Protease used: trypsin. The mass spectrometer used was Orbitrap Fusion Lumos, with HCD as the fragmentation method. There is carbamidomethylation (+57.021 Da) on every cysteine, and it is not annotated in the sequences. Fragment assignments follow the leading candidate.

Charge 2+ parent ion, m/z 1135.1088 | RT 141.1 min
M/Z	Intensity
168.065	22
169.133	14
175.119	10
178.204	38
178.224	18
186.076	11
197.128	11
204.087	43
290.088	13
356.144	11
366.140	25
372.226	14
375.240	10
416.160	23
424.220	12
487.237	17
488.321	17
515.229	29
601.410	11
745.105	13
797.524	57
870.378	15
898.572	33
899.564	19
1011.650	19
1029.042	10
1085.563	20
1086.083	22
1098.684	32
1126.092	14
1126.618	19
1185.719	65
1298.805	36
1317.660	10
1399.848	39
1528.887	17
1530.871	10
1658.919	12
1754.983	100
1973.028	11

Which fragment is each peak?
| m/z | ion |
|---|---|
| 169.133 | a2 |
| 175.119 | y1 |
| 197.128 | b2 |
| 356.144 | internal-PEQ(+0.98) |
| 375.240 | y3 |
| 416.160 | internal-PTGC |
| 487.237 | a5 |
| 488.321 | y4 |
| 515.229 | b5 |
| 601.410 | y5 |
| 797.524 | y7 |
| 870.378 | b8 |
| 898.572 | y8 |
| 1011.650 | y9 |
| 1085.563 | y20²⁺ |
| 1098.684 | y10 |
| 1126.092 | precursor-H2O²⁺ |
| 1126.618 | precursor-NH3²⁺ |
| 1185.719 | y11 |
| 1298.805 | y12 |
| 1399.848 | y13 |
| 1528.887 | y14 |
| 1754.983 | y16 |

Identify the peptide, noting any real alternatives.
VPTGCPEQ(+0.98)TLSSLTPVIILSR (very strong, 99%)